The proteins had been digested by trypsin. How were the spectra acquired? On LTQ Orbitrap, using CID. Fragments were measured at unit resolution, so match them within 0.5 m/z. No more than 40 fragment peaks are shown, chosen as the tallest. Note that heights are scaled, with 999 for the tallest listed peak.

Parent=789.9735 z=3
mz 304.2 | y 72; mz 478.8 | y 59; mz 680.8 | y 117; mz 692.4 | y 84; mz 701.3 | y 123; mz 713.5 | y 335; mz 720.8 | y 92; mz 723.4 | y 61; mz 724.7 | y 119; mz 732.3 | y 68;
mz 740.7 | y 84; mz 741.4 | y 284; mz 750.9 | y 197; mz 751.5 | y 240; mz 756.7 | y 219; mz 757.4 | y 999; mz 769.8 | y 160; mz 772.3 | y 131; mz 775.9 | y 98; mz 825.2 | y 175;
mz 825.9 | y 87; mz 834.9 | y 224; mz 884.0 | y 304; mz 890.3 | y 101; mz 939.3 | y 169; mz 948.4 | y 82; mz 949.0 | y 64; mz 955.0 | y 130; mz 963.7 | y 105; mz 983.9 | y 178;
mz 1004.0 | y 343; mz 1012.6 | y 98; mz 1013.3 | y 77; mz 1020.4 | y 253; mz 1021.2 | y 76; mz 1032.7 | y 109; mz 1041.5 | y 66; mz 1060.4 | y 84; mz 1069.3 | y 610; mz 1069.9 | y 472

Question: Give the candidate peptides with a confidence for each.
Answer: MVIEEVENS[+79.9663]GDEGGKGS[+79.9663]ADER - very strong, 99%

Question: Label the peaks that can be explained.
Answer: y2 304.2; y9^2+ 478.8; y14^2+ 769.8; y16^2+ 884.0; y17^2+ 948.4; y19^2+ 1069.3; b6 701.3; b19^2+ 1032.7; y14-H3PO4^2+ 720.8; y18-H2O^2+ 1004.0; y19-H3PO4^2+ 1020.4; y19-H2O^2+ 1060.4; b19-H3PO4^2+ 983.9; y7-NH3 or y15-H2O^2+ 825.2; y9-NH3 or y17-H2O^2+ 939.3; precursor-H3PO4^3+ 757.4

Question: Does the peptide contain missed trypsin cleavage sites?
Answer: It contains 1, located after K15.

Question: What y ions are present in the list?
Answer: y2, y9, y14, y16, y17 and y19.

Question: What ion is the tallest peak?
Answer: The peak at m/z 757.4 is precursor-H3PO4^3+: the whole peptide after loss of phosphoric acid.